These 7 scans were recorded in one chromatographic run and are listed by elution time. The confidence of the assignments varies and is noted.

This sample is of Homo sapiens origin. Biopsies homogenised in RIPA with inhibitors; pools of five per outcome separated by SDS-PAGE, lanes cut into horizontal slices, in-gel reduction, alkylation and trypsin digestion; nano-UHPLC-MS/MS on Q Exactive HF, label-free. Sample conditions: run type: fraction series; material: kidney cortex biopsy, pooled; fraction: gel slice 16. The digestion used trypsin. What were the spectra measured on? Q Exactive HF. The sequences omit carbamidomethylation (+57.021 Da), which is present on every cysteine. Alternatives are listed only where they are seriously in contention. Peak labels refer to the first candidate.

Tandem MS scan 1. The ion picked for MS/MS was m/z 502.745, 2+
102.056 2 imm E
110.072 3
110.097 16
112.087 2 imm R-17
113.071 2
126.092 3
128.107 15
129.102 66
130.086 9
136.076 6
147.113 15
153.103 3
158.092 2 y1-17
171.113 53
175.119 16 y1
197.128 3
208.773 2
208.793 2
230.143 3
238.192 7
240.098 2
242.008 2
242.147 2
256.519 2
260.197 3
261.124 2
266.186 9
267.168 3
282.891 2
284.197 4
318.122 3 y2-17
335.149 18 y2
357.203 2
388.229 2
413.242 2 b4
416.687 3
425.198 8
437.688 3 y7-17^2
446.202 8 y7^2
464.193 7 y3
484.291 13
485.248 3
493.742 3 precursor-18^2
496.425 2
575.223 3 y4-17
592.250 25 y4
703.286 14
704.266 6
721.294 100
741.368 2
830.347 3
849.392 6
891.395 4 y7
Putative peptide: IEGLQECR
Conf.: very likely, 85%
Next best: other (long shot, 15%)

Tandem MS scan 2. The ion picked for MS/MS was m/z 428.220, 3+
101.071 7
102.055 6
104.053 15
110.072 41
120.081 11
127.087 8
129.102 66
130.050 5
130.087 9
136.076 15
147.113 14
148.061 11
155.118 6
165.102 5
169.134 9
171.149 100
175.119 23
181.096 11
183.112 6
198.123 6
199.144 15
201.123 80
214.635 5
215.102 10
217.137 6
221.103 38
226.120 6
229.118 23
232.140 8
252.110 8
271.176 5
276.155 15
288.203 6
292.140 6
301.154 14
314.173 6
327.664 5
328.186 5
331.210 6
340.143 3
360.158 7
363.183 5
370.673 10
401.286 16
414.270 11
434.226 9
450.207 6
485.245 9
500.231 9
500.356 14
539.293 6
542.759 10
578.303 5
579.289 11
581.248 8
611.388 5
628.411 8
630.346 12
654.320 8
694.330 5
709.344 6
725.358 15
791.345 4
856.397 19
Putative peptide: no confident match

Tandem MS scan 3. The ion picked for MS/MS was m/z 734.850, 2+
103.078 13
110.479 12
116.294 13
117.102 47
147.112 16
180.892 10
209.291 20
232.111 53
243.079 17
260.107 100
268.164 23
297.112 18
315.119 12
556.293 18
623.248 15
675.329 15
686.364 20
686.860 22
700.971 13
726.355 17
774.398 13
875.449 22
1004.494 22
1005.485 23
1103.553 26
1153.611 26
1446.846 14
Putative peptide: none found

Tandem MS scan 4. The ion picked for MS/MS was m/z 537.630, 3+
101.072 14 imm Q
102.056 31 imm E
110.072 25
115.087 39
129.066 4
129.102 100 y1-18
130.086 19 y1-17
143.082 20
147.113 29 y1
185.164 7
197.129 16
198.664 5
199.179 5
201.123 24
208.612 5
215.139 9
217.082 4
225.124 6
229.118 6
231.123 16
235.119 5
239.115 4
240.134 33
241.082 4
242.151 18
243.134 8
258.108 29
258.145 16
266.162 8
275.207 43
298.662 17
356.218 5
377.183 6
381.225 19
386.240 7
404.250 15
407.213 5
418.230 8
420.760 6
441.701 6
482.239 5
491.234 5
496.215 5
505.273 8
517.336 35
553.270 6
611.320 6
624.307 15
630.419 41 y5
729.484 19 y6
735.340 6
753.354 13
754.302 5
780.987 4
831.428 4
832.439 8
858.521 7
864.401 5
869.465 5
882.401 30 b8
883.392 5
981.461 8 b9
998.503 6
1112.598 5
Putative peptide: LYQADGYAVKELLK
Conf.: toss-up, 50%
Next best: other (toss-up, 50%)
Apparently also in the isolation window: AADLQLEMTQKPHK/3 at m/z 537.28, with b2 143.082, b3 258.108, y3 381.225, y7 869.465, y8 998.503

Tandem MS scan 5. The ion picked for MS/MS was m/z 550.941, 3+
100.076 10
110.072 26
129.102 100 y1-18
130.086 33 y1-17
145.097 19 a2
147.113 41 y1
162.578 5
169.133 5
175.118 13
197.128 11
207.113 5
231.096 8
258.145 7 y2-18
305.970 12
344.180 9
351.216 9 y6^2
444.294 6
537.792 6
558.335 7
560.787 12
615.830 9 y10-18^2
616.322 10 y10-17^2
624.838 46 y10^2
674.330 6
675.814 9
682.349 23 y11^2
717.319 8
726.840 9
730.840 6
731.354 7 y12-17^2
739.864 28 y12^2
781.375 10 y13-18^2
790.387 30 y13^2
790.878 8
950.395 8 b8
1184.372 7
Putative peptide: ATDDFREDGRLVEK
Conf.: very likely, 90%

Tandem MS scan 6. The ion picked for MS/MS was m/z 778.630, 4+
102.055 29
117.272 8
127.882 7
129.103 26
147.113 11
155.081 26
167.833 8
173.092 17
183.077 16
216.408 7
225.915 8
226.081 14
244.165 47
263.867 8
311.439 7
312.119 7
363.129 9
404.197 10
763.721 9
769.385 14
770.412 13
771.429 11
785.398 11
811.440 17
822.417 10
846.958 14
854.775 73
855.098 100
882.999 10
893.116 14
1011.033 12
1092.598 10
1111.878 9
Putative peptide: not identified

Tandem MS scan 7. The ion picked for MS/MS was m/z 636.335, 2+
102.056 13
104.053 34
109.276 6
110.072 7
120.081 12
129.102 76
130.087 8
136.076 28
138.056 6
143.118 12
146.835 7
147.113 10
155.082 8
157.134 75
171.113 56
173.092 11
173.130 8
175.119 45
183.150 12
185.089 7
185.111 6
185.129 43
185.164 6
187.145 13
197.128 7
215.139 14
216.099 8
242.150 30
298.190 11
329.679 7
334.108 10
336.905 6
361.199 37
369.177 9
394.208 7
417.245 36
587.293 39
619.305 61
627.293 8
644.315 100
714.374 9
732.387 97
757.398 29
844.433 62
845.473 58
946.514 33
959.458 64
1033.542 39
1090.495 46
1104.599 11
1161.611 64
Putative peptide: no reliable match